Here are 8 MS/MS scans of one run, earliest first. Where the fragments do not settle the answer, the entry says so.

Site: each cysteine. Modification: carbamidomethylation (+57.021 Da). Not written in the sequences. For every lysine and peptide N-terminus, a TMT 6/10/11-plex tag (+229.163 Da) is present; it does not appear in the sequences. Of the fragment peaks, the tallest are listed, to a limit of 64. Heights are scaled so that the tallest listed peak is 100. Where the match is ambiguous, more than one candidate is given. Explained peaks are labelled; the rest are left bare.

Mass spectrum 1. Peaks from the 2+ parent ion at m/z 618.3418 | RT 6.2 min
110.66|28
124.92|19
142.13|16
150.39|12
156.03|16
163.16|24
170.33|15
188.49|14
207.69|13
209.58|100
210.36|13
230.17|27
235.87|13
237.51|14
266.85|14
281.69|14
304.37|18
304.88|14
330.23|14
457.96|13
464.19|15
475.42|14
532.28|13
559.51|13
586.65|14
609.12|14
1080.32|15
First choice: none found

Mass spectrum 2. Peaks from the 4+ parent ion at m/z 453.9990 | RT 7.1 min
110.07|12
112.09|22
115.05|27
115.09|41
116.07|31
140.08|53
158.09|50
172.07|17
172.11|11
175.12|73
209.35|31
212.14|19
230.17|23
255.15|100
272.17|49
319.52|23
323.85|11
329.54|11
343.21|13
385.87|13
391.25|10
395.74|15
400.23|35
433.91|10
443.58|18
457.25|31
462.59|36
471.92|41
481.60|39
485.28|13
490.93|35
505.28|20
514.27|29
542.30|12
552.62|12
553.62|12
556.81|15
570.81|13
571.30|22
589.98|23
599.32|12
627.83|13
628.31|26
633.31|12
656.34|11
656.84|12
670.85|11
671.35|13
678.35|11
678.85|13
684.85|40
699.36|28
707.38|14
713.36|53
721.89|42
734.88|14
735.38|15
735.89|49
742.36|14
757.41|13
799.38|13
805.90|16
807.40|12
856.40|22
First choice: no confident match

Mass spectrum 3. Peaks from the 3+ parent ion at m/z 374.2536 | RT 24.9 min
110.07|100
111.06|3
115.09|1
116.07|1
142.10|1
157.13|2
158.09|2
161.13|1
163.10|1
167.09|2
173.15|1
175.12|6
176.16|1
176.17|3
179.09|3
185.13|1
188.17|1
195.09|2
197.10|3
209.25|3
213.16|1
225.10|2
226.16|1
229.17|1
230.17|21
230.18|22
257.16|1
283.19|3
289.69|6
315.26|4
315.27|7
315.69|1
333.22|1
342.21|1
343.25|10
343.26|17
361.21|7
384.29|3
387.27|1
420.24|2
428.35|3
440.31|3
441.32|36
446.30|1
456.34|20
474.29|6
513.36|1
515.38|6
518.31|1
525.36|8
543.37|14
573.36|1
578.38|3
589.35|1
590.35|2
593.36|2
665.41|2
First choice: no reliable match

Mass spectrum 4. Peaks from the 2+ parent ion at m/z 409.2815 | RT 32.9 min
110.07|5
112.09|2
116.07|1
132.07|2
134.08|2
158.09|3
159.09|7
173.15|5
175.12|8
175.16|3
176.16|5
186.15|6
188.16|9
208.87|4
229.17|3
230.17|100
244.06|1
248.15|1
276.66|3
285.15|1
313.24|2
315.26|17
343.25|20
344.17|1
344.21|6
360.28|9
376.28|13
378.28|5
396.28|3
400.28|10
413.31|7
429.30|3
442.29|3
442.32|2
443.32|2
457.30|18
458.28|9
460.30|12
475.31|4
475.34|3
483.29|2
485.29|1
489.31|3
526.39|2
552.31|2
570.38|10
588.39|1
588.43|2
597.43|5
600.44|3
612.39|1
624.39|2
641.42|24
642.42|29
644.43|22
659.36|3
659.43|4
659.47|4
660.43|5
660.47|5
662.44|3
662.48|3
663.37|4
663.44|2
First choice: no confident match

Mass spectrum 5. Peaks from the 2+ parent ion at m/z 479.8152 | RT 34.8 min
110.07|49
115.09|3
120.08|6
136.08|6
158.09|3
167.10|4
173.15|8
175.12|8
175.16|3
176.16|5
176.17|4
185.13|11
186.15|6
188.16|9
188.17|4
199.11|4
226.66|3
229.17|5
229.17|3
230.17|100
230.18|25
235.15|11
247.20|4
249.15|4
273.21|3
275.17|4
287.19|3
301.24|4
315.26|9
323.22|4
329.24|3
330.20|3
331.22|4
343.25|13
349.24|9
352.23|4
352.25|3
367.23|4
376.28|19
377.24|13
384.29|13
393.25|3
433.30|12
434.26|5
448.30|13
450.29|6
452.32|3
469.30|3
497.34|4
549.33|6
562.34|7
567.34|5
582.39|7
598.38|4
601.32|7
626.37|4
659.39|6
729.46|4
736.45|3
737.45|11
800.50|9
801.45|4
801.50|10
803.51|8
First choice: unidentified

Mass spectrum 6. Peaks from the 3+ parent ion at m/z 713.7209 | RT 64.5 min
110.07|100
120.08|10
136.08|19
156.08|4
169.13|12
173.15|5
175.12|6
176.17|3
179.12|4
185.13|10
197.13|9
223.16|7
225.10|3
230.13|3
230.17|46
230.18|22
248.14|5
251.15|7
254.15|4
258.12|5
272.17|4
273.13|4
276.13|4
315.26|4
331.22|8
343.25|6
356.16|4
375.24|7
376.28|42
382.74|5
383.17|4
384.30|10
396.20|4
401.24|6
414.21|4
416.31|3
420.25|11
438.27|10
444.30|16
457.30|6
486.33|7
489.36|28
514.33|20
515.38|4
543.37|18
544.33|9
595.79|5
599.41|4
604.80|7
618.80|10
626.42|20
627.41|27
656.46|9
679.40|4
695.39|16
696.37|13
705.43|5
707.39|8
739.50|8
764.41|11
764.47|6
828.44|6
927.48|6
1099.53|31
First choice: not identified

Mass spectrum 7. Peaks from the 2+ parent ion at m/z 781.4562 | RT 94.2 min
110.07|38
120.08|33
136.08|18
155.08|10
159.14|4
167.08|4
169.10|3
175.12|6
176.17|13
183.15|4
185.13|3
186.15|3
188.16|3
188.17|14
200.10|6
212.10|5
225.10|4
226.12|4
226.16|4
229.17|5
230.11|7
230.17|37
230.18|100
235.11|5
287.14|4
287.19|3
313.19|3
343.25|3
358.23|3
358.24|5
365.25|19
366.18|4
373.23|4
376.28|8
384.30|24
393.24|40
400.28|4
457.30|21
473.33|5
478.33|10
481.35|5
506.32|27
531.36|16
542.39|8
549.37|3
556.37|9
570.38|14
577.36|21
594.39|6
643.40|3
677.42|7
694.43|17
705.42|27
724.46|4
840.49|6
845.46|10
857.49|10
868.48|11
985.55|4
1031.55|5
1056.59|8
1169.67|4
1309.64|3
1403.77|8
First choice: unknown

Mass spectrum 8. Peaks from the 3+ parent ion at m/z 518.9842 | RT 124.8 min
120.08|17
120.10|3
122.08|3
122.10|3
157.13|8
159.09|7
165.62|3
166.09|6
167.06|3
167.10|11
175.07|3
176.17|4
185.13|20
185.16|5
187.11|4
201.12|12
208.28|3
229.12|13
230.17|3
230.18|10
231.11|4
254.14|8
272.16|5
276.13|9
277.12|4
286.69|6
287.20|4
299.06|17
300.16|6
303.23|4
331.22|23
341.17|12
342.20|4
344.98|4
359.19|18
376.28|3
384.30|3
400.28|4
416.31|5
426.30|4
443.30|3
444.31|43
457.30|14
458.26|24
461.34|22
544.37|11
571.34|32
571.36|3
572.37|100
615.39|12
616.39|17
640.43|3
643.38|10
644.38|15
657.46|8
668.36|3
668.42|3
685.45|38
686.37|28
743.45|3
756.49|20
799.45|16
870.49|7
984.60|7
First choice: unidentified

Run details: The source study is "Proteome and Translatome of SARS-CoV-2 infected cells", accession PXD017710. Species sampled: Homo sapiens. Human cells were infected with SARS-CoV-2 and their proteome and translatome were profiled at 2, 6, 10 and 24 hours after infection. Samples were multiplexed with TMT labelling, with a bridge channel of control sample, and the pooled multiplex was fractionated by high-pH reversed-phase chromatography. Sample conditions: run type: fraction series; material: cells; fraction: 7. The proteins underwent trypsin digestion. Instrument: Q Exactive HF (fragmentation by HCD).